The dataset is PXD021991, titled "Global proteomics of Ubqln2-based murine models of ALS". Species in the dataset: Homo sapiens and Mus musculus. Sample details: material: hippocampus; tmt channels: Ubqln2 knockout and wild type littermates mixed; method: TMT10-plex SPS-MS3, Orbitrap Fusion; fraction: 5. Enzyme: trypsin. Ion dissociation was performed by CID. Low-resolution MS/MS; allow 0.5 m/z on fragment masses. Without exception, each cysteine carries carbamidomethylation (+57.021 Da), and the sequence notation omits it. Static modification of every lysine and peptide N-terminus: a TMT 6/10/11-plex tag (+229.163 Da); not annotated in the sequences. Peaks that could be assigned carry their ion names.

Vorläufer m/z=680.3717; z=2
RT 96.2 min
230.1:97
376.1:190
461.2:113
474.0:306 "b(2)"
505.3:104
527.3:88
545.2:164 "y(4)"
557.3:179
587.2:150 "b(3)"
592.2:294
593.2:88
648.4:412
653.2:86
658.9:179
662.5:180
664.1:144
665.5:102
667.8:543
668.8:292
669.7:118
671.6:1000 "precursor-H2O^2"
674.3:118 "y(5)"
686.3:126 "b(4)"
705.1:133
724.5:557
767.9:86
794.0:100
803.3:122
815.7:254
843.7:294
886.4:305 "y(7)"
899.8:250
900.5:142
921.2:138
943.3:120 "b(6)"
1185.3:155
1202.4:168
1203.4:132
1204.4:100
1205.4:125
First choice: EDLVEQLER (confidence 0.99)
Mods: only the fixed ones
Molecular formula: C55[13C]4H99N14[15N]O21
Theoretical neutral mass: 1358.7244 Da
Precursor mass error: +3.2 ppm
Cleavages seen: 5 of 8
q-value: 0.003
Precursor neutral mass: 1358.729 Da